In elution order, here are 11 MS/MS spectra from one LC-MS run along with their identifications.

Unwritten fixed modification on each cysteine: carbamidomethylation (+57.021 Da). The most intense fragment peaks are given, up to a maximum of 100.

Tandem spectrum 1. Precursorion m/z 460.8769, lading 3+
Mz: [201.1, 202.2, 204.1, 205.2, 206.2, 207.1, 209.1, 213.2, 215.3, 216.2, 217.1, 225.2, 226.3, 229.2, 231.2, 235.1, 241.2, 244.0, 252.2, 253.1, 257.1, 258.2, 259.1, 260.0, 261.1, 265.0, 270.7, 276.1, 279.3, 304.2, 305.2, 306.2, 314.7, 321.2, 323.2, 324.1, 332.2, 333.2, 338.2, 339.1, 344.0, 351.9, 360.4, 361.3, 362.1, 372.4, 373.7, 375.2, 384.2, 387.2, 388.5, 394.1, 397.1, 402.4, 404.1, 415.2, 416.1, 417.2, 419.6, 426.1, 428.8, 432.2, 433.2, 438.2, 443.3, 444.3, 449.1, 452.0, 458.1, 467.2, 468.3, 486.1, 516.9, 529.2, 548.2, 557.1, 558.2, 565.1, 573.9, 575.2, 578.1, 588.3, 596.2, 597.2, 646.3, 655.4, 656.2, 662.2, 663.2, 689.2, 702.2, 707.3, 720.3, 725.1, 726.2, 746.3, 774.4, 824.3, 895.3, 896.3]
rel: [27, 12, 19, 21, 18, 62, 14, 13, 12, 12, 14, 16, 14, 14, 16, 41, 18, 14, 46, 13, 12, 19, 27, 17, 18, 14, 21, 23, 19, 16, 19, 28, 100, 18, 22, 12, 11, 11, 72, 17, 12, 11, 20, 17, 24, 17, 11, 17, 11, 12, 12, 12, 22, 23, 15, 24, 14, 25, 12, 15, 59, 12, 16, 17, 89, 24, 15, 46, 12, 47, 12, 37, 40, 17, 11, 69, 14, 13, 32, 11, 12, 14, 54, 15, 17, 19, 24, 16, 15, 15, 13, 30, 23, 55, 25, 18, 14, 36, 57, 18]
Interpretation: AYNHAVEEEYR [99%]
Fragment ions: 338.2 [y2], 467.2 [y3], 596.2 [y4], 725.1 [y5], 824.3 [y6], 895.3 [y7], 516.9 [y8^2+], 573.9 [y9^2+], 655.4 [y10^2+], 235.1 [b2], 486.1 [b4], 557.1 [b5], 279.3 [b5^2+], 656.2 [b6], 578.1 [y4-18], 207.1 [a2], 468.3 [y3 iso1], 558.2 [b5 iso1], 597.2 [y4 iso1], 726.2 [y5 iso1], 896.3 [y7 iso1]

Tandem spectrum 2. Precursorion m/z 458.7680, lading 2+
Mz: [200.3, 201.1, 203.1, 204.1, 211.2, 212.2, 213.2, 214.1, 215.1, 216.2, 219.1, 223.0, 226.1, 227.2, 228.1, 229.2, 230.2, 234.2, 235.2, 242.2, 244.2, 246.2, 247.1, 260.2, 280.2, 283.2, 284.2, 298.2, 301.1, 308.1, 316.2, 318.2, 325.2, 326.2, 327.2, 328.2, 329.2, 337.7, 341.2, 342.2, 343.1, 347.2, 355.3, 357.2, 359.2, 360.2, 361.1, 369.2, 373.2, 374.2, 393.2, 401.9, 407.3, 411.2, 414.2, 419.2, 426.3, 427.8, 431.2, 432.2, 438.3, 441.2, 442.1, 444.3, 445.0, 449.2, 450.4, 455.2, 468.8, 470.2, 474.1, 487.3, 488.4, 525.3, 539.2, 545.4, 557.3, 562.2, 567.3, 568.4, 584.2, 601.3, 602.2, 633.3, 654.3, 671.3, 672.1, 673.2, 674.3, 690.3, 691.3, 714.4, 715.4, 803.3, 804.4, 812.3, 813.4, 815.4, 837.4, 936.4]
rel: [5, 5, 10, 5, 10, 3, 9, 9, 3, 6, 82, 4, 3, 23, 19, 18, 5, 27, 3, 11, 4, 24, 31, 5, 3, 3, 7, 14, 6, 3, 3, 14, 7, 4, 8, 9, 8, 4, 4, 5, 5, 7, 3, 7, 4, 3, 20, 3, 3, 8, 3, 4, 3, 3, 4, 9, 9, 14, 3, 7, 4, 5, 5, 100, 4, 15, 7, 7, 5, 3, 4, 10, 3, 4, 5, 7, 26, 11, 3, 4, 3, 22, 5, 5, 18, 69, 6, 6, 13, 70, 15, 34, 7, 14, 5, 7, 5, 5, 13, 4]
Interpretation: LLGAIMNGK [90%]
Fragment ions: 318.2 [y3], 449.2 [y4], 562.2 [y5], 633.3 [y6], 690.3 [y7], 803.3 [y8], 227.2 [b2], 284.2 [b3], 355.3 [b4], 301.1 [y3-17], 432.2 [y4-17], 691.3 [y7 iso1], 804.4 [y8 iso1]

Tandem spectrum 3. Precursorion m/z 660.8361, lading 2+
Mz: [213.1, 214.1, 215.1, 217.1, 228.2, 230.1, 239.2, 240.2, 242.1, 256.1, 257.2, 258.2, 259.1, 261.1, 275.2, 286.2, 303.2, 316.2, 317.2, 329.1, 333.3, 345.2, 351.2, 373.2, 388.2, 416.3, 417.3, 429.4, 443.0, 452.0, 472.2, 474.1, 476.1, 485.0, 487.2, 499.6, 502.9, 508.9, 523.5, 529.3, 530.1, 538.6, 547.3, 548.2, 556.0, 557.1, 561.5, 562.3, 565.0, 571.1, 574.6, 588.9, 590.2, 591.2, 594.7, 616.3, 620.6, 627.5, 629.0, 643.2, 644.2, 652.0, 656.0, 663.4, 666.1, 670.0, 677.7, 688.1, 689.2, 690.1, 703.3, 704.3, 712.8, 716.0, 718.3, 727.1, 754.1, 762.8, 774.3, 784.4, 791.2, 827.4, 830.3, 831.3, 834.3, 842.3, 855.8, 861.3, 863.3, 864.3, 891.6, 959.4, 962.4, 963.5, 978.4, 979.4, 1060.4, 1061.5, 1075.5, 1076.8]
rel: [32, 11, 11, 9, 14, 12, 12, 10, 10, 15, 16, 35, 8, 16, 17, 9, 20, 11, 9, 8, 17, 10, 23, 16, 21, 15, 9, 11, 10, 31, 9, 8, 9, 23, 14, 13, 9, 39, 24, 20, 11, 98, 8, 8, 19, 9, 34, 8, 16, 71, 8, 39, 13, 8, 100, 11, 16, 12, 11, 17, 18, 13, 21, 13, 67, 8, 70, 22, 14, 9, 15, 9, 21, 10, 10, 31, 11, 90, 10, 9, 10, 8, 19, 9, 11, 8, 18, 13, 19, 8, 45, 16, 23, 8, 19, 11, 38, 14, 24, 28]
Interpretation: IM[+15.9949]TEWDIVAAR [90%]
Fragment ions: 416.3 [y4], 529.3 [y5], 644.2 [y6], 830.3 [y7], 959.4 [y8], 1060.4 [y9], 261.1 [b2], 1075.5 [b9], 228.2 [y2-18], 474.1 [b4-17], 774.3 [b6-18], 652.0 [precursor-18^2+], 831.3 [y7 iso1], 1061.5 [y9 iso1]

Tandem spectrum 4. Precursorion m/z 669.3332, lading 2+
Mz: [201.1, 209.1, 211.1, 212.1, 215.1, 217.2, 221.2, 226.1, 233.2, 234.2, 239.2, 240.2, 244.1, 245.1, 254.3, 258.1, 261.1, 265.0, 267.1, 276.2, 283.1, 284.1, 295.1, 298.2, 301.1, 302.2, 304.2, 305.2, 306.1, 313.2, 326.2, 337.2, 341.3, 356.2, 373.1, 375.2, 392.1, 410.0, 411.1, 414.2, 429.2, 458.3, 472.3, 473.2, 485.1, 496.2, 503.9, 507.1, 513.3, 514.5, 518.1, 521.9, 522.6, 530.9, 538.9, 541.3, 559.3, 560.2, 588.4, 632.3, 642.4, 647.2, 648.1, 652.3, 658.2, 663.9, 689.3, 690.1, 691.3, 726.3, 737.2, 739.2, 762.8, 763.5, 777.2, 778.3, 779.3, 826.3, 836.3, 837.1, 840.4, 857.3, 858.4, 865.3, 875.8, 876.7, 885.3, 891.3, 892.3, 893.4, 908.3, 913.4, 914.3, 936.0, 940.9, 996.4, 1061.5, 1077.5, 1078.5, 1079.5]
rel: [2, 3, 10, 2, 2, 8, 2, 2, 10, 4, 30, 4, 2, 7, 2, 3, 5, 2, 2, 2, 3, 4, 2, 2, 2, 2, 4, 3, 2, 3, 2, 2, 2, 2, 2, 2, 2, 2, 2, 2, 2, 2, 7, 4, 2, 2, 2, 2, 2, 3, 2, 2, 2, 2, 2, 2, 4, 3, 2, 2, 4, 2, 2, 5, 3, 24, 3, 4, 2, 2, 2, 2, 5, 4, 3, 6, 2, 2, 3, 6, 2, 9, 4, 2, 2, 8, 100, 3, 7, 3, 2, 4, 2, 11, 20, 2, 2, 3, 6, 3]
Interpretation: LFWNSMSPVEK [90%]
Fragment ions: 276.2 [y2], 472.3 [y4], 559.3 [y5], 891.3 [y8], 1077.5 [y9], 261.1 [b2], 258.1 [y2-18], 233.2 [a2]

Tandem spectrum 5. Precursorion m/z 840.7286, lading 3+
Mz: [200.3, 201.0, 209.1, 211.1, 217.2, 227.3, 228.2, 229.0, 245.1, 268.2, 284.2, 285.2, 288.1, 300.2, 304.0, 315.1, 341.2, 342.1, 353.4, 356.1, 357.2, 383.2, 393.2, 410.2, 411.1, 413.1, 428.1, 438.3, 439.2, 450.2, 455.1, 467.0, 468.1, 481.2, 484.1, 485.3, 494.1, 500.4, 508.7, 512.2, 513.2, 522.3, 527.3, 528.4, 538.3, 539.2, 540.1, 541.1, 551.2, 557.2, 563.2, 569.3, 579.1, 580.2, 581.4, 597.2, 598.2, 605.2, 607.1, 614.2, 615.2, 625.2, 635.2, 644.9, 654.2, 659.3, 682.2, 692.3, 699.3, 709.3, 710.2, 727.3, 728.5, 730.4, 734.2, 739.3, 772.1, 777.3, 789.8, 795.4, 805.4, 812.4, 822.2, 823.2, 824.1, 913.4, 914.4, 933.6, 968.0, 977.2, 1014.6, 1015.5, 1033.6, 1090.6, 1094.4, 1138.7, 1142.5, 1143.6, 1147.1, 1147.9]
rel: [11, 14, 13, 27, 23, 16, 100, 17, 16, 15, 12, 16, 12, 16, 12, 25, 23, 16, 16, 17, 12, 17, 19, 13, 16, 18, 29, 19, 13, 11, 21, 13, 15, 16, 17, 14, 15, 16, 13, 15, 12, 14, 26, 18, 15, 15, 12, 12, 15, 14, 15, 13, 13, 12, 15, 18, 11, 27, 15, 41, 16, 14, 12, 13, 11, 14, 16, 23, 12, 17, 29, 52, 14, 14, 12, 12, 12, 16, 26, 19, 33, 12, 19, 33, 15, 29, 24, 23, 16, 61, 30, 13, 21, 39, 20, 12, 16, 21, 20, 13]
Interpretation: INLNISSEAHFAECEAETTVER [99%]
Fragment ions: 304.0 [y2], 605.2 [y5], 734.2 [y6], 805.4 [y7], 1094.4 [y9], 789.8 [y13^2+], 933.6 [y16^2+], 977.2 [y17^2+], 1033.6 [y18^2+], 1090.6 [y19^2+], 727.3 [y19^3+], 1147.1 [y20^2+], 228.2 [b2], 341.2 [b3], 614.2 [b11^2+], 211.1 [b2-17], 551.2 [b5-17]

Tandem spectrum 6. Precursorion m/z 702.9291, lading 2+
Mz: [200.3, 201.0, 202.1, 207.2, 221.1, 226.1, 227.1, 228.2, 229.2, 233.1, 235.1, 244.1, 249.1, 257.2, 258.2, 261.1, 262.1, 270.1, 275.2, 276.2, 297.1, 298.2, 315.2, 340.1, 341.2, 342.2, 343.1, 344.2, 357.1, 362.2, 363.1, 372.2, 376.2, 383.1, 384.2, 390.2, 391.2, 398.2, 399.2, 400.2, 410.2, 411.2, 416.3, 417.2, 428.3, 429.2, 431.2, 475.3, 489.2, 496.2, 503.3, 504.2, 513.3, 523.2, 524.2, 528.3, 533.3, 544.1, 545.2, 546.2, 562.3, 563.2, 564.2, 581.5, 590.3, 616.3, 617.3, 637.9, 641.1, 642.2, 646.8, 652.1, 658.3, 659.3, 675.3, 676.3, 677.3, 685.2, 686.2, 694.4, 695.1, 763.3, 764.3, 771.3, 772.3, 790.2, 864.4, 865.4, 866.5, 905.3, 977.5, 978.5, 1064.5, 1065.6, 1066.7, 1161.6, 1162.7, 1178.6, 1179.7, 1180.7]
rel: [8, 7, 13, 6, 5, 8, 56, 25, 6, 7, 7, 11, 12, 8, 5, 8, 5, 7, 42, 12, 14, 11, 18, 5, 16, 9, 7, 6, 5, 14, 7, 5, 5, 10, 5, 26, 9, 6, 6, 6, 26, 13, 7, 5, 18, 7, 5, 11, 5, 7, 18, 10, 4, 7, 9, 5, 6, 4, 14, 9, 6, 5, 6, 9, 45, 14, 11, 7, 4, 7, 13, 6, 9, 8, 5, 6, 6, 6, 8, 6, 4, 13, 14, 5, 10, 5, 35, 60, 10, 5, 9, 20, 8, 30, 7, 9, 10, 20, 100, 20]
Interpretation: LINSITFLIDKK [99%]
Fragment ions: 275.2 [y2], 390.2 [y3], 503.3 [y4], 616.3 [y5], 763.3 [y6], 864.4 [y7], 977.5 [y8], 1064.5 [y9], 1178.6 [y10], 590.3 [y10^2+], 227.1 [b2], 341.2 [b3], 428.3 [b4], 257.2 [y2-18], 372.2 [y3-18], 1161.6 [y10-17], 410.2 [b4-18], 523.2 [b5-18], 524.2 [b5-17], 771.3 [b7-18], 772.3 [b7-17], 513.3 [a5], 391.2 [y3 iso1], 429.2 [b4 iso1]

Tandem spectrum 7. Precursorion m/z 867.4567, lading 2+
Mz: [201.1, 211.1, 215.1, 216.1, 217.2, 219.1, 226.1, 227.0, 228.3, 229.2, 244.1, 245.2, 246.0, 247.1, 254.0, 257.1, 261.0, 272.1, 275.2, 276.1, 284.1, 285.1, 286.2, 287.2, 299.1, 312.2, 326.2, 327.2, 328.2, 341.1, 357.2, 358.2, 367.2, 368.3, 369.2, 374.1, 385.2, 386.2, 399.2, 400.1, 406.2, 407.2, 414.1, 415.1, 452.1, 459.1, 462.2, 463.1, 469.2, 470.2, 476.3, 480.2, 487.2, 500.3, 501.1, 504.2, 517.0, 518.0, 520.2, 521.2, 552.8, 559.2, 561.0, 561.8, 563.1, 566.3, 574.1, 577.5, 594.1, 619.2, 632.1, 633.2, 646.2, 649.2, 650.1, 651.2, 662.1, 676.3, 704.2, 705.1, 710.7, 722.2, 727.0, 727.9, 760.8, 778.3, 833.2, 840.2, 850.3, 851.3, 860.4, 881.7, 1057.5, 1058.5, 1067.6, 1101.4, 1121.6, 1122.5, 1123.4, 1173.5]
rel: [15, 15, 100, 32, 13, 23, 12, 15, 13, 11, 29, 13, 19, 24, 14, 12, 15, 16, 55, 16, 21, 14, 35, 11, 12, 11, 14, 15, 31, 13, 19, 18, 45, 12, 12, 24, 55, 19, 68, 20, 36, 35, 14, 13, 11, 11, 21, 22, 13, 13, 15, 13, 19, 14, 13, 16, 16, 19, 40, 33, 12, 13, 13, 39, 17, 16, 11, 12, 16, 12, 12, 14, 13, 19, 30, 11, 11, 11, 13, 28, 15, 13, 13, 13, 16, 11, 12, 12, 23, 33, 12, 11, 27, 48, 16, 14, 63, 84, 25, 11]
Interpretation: TIIGIDPGSGIM[+15.9949]SLTDK [98%]
Fragment ions: 476.3 [y4], 1121.6 [y11], 215.1 [b2], 328.2 [b3], 385.2 [b4], 244.1 [y2-18], 367.2 [b4-18], 480.2 [b5-18], 357.2 [a4], 368.3 [b4-18 iso1], 386.2 [b4 iso1]

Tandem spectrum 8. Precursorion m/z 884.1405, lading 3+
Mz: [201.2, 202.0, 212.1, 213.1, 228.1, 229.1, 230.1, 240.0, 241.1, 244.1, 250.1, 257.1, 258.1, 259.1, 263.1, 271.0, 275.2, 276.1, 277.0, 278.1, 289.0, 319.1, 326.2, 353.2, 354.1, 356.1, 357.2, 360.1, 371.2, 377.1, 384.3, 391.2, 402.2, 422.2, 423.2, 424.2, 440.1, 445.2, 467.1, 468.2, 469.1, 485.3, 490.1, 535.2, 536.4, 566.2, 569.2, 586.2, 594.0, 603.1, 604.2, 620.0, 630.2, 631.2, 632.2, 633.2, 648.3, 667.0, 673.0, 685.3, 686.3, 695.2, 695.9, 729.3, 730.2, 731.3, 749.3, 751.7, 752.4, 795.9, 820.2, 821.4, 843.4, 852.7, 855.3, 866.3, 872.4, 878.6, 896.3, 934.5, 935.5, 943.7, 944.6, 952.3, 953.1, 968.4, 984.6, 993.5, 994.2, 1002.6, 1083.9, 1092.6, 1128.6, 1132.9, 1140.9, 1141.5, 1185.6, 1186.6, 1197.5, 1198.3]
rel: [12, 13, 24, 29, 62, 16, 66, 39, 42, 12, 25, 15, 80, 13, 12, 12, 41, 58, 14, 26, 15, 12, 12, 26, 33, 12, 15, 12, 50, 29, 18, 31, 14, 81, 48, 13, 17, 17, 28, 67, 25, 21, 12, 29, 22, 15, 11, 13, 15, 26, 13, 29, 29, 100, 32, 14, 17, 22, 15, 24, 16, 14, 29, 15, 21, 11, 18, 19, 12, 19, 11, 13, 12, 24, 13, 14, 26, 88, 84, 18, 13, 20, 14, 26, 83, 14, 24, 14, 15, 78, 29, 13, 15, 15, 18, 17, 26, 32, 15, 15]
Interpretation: QELNYVLSNSLGFGGHNATLIFKK [99%]
Fragment ions: 275.2 [y2], 422.2 [y3], 535.2 [y4], 749.3 [y6], 934.5 [y8], 1128.6 [y10], 1185.6 [y11], 667.0 [y12^2+], 852.7 [y16^2+], 896.3 [y17^2+], 1083.9 [y20^2+], 1140.9 [y21^2+], 258.1 [b2], 371.2 [b3], 485.3 [b4], 240.0 [b2-18], 241.1 [b2-17], 353.2 [b3-18], 354.1 [b3-17], 729.3 [b6-18], 230.1 [a2], 468.2 [b4-17 or y8^2+], 648.3 [b5 or y5], 843.4 [b7-17 or y16-18^2+], 935.5 [y8 iso1]

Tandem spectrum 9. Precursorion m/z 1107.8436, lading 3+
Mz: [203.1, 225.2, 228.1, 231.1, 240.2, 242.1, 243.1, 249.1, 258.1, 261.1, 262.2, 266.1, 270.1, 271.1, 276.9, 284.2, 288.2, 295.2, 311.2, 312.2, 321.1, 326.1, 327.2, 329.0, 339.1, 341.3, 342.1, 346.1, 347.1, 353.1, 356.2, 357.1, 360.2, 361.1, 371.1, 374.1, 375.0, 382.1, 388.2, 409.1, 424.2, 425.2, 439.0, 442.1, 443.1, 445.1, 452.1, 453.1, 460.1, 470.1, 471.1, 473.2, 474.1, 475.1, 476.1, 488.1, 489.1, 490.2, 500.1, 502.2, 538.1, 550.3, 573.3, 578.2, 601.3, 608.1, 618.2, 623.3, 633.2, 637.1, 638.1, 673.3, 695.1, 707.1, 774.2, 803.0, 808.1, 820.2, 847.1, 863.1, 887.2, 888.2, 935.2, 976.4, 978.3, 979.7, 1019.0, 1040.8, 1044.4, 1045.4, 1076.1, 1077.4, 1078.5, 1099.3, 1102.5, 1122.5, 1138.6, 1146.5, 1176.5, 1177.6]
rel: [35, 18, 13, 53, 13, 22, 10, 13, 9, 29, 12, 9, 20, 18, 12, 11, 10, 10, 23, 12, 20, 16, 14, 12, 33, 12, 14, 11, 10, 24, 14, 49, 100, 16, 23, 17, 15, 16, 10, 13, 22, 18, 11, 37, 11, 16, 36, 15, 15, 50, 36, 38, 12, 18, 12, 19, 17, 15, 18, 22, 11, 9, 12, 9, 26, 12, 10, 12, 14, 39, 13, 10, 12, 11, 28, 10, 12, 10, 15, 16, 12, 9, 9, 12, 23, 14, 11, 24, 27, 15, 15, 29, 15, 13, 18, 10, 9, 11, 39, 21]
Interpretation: EGTSIYYSPEDEHVLDVLQQMIHHTQHD [90%]
Fragment ions: 500.1 [y4], 637.1 [y5], 774.2 [y6], 887.2 [y7], 1146.5 [y9], 1040.8 [y17^2+], 288.2 [b3], 488.1 [b5], 357.1 [b4-18], 638.1 [y5 iso1]

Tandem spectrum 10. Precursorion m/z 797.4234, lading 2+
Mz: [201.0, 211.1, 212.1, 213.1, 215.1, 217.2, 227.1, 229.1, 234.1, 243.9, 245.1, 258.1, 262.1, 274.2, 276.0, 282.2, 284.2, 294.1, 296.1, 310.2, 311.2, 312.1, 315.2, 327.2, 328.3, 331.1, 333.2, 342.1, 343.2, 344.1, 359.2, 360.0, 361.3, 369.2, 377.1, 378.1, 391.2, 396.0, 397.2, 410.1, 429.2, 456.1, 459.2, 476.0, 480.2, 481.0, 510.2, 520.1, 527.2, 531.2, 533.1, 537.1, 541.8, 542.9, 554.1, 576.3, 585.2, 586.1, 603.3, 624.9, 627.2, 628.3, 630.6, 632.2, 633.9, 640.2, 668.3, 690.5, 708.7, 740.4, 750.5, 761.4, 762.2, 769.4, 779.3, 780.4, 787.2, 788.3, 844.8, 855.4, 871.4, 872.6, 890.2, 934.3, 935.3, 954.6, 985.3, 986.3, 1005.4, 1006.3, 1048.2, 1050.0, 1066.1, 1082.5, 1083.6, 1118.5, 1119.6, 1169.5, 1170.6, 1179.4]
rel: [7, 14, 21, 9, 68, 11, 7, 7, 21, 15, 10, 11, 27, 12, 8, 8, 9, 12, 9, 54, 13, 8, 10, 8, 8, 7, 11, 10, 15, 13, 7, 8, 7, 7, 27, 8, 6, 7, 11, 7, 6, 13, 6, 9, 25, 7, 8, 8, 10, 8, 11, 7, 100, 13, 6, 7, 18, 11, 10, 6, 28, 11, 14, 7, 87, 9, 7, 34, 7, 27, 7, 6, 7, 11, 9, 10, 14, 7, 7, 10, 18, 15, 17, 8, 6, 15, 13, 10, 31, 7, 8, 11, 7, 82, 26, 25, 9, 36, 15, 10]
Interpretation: LTIPSPNMLFFGEK [99%]
Fragment ions: 276.0 [y2], 333.2 [y3], 480.2 [y4], 627.2 [y5], 740.4 [y6], 871.4 [y7], 985.3 [y8], 1082.5 [y9], 541.8 [y9^2+], 1169.5 [y10], 585.2 [y10^2+], 633.9 [y11^2+], 690.5 [y12^2+], 215.1 [b2], 328.3 [b3], 258.1 [y2-18], 310.2 [b3-18], 397.2 [a4], 628.3 [y5 iso1], 986.3 [y8 iso1], 1083.6 [y9 iso1], 1170.6 [y10 iso1]

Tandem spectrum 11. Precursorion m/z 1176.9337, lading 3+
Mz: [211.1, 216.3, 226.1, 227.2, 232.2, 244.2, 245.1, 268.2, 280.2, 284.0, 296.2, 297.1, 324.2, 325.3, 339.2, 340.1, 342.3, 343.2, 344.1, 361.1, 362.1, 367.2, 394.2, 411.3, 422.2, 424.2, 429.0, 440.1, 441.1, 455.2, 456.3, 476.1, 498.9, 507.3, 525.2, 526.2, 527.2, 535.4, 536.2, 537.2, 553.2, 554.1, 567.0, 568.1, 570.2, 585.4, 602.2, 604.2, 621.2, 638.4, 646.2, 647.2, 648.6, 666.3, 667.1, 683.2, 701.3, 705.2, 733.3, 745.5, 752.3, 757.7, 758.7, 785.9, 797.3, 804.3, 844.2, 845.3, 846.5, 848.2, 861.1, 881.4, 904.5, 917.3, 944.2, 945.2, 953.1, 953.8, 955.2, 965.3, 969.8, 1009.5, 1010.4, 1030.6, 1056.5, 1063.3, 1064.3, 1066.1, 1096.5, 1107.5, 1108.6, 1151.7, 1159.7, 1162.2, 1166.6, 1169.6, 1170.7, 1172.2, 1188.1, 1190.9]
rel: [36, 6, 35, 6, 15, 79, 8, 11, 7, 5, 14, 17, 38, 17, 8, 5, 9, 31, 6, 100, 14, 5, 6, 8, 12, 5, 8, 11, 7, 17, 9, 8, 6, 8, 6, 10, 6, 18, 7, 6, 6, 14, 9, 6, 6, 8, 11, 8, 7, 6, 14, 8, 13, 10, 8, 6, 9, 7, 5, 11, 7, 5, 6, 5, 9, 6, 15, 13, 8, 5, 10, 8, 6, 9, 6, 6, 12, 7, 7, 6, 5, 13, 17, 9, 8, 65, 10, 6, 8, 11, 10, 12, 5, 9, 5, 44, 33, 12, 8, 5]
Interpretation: ENVPLIMFGVGASHLAGDWHDLPLDVVGLDWR [99%]
Fragment ions: 361.1 [y2], 476.1 [y3], 646.2 [y5], 745.5 [y6], 1169.6 [y10], 861.1 [y14^2+], 1107.5 [y19^2+], 1063.3 [y29^3+], 244.2 [b2], 440.1 [b4], 553.2 [b5], 666.3 [b6], 797.3 [b7], 226.1 [b2-18], 422.2 [b4-18], 343.2 [b3 or y2-18], 362.1 [y2 iso1], 1170.7 [y10 iso1]

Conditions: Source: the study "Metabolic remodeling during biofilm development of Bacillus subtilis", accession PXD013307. Sample organism: Bacillus subtilis subsp. subtilis NCIB 3610 = ATCC 6051 = DSM 10. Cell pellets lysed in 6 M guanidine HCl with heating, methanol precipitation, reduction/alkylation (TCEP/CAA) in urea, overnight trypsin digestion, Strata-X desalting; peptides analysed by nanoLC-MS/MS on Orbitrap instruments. The sample: strain: NCIB 3610; material: pellicle biofilm cells; time: 32 h. Proteolysis was carried out with trypsin. Note that fragmentation was by HCD. Fragment masses are of low resolution, good to about 0.5 m/z.